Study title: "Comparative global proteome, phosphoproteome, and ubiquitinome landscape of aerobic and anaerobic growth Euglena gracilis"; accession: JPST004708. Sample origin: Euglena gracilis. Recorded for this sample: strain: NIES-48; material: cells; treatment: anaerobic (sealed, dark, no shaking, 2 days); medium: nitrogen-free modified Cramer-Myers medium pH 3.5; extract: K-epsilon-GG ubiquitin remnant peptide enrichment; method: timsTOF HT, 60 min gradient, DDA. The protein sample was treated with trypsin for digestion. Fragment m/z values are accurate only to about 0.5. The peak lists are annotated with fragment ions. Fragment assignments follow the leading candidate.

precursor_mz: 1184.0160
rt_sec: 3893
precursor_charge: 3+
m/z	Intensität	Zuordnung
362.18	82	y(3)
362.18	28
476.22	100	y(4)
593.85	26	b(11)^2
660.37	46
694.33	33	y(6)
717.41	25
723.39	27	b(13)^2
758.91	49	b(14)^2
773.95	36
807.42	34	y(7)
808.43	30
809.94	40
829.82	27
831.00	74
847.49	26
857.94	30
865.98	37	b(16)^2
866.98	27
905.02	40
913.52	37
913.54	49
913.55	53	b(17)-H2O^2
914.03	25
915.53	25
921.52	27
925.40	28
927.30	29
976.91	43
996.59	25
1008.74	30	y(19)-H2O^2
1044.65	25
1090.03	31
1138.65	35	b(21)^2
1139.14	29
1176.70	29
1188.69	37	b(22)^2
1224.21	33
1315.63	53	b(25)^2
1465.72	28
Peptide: IRGTLLLSLAFMEALTIYGLVVALAIIFANPFV
Probability correct: 0.90
Modifications: none; Precursor error: -5.3 ppm; Matched intensity: 40%; Cleavages seen: 11 of 32; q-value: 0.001; Source protein: ATP synthase subunit c, chloroplastic (atpH, P10603); Residues: 49-81; Neutral mass: 3549.026 Da; Stretches of unproven order: I1-F11, M12-E13, L15-T16, I17-V21, A23-A25, F28-A29, P31-V33